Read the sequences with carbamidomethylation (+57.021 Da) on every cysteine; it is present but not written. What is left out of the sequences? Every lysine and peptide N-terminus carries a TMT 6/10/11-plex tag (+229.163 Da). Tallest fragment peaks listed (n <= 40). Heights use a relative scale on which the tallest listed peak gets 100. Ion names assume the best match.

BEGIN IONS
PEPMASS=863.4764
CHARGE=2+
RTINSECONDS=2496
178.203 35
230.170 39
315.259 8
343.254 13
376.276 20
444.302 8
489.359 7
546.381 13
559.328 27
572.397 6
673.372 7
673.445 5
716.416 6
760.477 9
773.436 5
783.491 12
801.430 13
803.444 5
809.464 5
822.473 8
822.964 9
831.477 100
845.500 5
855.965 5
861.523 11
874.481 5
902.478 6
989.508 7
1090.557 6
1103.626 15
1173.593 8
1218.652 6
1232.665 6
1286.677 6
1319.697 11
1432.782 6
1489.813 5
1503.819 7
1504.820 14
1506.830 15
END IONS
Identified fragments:
831.477,parent-64^2
230.170,cleaved tag
559.328,b3
376.276,y1
1103.626,y8-64
343.254,b1
801.430,b5
861.523,y6-64
1319.697,y10-64
760.477,y5-64
444.302,b2
1173.593,b9-64
315.259,a1
989.508,b7
489.359,y2
673.372,b4
902.478,b6
572.397,y3-64
1218.652,y9-64
1286.677,b10-64
1090.557,b8
773.436,a5
673.445,y4-64
874.481,a6
Top hit: LTDNQTSTM[Oxidation]IK, 99%
PTMs: oxidation on M9
Backbone bonds with an ion: 10 of 10
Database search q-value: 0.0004
Neutral mass: 1724.938 Da
Order taken from the database: none

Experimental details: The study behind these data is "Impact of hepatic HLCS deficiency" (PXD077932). Source species: Mus musculus. Sample details: run type: fraction series; material: liver; genotype: Hlcs floxed; time: 24 h fasted; tmt mix: eGFP-injected control and iCre-injected Hlcs liver knockout; fraction: 3. Protease used: trypsin. Fragmentation was carried out by HCD, with Orbitrap Fusion Lumos as the instrument.